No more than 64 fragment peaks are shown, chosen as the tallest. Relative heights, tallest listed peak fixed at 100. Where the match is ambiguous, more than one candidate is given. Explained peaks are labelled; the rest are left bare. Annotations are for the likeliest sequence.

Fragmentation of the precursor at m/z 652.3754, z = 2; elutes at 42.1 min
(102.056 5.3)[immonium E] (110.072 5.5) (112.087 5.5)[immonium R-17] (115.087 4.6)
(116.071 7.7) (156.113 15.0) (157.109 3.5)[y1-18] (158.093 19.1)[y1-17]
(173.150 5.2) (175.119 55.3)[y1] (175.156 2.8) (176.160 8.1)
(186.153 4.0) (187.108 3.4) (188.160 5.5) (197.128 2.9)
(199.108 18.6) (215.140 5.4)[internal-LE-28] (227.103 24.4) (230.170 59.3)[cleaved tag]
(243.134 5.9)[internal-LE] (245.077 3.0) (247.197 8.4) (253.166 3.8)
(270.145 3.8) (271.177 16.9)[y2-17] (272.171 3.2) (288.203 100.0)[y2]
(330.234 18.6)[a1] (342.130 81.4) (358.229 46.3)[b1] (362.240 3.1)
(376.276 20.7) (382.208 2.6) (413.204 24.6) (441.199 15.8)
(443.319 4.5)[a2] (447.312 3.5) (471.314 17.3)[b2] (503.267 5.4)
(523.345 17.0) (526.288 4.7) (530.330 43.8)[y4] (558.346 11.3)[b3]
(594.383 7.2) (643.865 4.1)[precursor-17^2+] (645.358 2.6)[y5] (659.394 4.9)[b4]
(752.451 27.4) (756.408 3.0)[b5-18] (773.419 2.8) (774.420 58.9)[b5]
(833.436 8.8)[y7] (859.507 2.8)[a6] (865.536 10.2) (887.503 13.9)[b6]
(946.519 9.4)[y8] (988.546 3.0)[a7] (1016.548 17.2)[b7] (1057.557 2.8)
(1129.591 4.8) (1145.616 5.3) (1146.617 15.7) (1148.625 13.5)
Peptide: [+229.1629]-QLSTDLELR
Match confidence: high, 99%
Modified residues: a TMT 6/10/11-plex tag on the N-terminus
Molecular formula: C53[13C]4H99N14[15N]O19
Calculated monoisotopic mass: 1302.7346 Da
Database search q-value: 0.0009
Source protein: Early endosome antigen 1 (Eea1, Q8BL66)
Position in protein: 758-766
Protein's organism: Mus musculus
Neutral mass: 1302.736 Da

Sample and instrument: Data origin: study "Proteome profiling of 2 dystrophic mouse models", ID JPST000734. Species of origin: Mus musculus. Recorded for this sample: strain: C57BL/6 background; material: tibialis anterior muscle; health: mixed: healthy and Duchenne muscular dystrophy models; time: 80 weeks of age; multiplexed genotypes: wild type, mdx, mdx52 (3 mice each); fraction: IEF fraction 37. Protein digestion was performed with trypsin. The fragmentation method was HCD, and the measurements were made on Q Exactive.